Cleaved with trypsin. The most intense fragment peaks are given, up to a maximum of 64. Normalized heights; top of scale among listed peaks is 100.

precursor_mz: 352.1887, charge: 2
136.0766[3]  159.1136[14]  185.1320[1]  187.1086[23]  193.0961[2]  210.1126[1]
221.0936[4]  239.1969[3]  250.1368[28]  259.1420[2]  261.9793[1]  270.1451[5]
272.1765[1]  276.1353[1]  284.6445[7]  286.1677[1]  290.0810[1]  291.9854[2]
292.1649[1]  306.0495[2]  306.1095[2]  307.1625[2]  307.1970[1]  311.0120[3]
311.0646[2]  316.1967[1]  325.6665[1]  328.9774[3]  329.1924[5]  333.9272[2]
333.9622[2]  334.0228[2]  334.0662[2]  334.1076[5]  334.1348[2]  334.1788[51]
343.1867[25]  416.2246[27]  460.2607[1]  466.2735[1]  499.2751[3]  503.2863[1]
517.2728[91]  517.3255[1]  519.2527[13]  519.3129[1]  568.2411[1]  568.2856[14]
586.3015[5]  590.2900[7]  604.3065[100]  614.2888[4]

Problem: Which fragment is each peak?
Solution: 272.1765 [y2] | 329.1924 [y3] | 416.2246 [y4] | 517.2728 [y5] | 259.1420 [y5^2] | 604.3065 [y6] | 187.1086 [b2] | 250.1368 [y5-H2O^2] | 586.3015 [y6-H2O] | 270.1451 [b3-H2O] | 159.1136 [a2] | 343.1867 [parent-H2O^2]

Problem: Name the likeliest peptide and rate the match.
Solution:
  VSTSGPR (confidence 99%)

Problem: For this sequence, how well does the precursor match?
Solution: A theoretical m/z of 352.1903 puts the error at -4.6 ppm.

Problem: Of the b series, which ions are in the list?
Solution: b2.